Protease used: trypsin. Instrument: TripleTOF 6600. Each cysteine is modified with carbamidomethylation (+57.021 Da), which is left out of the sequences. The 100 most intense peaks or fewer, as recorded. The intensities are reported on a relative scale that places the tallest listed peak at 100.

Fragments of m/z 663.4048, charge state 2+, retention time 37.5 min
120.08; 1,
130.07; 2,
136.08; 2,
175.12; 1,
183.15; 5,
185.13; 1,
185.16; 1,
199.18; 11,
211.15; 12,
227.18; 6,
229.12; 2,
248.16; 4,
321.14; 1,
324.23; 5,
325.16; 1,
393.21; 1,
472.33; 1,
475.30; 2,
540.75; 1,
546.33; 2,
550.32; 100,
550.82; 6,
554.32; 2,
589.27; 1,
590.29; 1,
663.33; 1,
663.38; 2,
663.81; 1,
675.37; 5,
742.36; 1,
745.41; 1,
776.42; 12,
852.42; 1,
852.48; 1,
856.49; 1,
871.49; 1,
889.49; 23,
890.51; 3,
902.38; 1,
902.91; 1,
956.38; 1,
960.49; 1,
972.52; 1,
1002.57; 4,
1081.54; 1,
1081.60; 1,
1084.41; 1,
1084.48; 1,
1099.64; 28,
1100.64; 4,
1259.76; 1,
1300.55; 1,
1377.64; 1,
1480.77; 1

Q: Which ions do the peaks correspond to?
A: a(2) (199.18), internal IP (211.15), b(2) (227.18), y(2) (248.16), b(3) (324.23), y(5) (475.30), y(6) (546.33), y(11)++ (550.32), y(11)++ isotope (550.82), internal PLLTE (554.32), y(7) (675.37), y(8) (776.42), y(9)-H2O (871.49), y(9) (889.49), y(10) (1002.57), y(11) (1099.64), y(11) isotope (1100.64)

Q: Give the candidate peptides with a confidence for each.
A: LIPLLTEAGAVTK - 0.99

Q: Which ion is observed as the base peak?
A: It is y(11)++ at m/z 550.32: the last 11 residues (PLLTEAGAVTK), charge 2+.

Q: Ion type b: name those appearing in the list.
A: b2 and b3.

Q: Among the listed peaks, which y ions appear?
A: y2, y5, y6, y7, y8, y9, y10 and y11.

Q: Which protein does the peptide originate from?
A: Glutaredoxin like (CEY00_Acc05661, A0A2R6RK09), residues 92 to 104.